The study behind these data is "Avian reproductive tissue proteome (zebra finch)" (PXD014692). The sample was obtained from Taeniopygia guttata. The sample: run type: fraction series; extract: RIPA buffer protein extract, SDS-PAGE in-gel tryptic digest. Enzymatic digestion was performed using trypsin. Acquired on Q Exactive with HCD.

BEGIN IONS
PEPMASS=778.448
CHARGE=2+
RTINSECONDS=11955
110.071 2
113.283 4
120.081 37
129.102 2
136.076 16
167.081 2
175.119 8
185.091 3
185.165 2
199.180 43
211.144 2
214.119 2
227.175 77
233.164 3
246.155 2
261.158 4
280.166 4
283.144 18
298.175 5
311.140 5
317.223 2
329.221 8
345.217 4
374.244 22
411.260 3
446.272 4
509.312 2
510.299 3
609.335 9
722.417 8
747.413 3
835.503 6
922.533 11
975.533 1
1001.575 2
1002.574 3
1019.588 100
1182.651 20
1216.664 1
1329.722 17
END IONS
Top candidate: LLFYPSLLYTVAR
Estimated confidence: 0.99
Modifications: none | Elemental formula: C77H118N16O18 | Calculated monoisotopic mass: 1554.8810 Da | Backbone bonds with an ion: 10 of 12 | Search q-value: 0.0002 | Source protein: Phosphatidylglycerophosphatase and protein-tyrosine phosphatase 1 (PTPMT1, H0ZJD0) | Residues: 98-110 | Precursor neutral mass: 1554.881 Da | Order not shown by the fragments: T10-V11
Fragment assignments:
1019.588: y9
227.175: b2
199.180: a2
120.081: immonium F
374.244: b3
1182.651: y10
283.144: internal FY-CO
1329.722: y11
136.076: immonium Y
922.533: y8
609.335: y5
722.417: y6
175.119: y1
835.503: y7
298.175: internal PSL
311.140: internal FY
261.158: internal LF
446.272: y4
280.166: internal PSL-H2O
233.164: internal LF-CO
185.091: internal PS
510.299: y9++
411.260: internal PSLL
1002.574: y9-H2O isotope
1001.575: y9-H2O
167.081: internal PS-H2O
246.155: y2